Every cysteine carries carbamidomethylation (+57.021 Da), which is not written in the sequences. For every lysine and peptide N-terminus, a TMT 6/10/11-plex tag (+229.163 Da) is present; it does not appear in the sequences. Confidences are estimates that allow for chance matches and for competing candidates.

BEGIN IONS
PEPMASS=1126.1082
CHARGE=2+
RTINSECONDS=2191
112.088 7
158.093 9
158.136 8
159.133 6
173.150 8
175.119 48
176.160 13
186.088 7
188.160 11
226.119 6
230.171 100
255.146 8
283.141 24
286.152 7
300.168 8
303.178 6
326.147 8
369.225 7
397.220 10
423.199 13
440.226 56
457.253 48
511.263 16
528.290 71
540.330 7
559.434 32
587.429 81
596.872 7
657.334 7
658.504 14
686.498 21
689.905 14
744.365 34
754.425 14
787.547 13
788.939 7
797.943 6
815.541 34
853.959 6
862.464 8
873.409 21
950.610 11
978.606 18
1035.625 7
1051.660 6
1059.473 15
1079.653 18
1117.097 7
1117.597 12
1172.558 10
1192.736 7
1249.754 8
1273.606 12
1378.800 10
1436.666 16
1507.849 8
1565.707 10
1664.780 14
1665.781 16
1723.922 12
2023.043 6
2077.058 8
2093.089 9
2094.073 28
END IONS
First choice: KVEYTLGEESEAPGQR
Probability correct: 99%
Other contenders: none found
Molecular formula: C92[13C]8H161N23[15N]2O33 | Precursor mass error: +5.4 ppm | Bonds covered: 14 of 15 | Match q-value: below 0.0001 | Protein's organism: Mus musculus | Order not fixed by the main ion series: P13-G14
Identified fragments: 112.088 = Imm-R-17, 158.093 = y(1)-17, 175.119 = y(1), 186.088 = internal GQ, 226.119 = internal APG, 230.171 = whole tag, 283.141 = internal PGQ, 286.152 = y(2)-17, 303.178 = y(2), 440.226 = y(4)-17, 457.253 = y(4), 511.263 = y(5)-17, 528.290 = y(5), 559.434 = a(1), 587.429 = b(1), 657.334 = y(6), 658.504 = a(2), 686.498 = b(2), 689.905 = b(8)^2+, 744.365 = y(7), 754.425 = b(9)^2+, 787.547 = a(3), 788.939 = b(10)-18^2+, 797.943 = b(10)^2+, 815.541 = b(3), 862.464 = b(11)^2+, 873.409 = y(8), 950.610 = a(4), 978.606 = b(4), 1051.660 = a(5), 1059.473 = y(10), 1079.653 = b(5), 1117.097 = prec-18^2+, 1117.597 = prec-17^2+, 1172.558 = y(11), 1192.736 = b(6), 1249.754 = b(7), 1273.606 = y(12), 1378.800 = b(8), 1436.666 = y(13), 1507.849 = b(9), 1565.707 = y(14), 1664.780 = y(15), 1665.781 = y(15) isotope, 1723.922 = b(11)

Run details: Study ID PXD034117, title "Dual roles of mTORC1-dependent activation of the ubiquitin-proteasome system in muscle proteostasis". This one is from Mus musculus. Cleavage enzyme: trypsin. Note that the instrument was Q Exactive HF.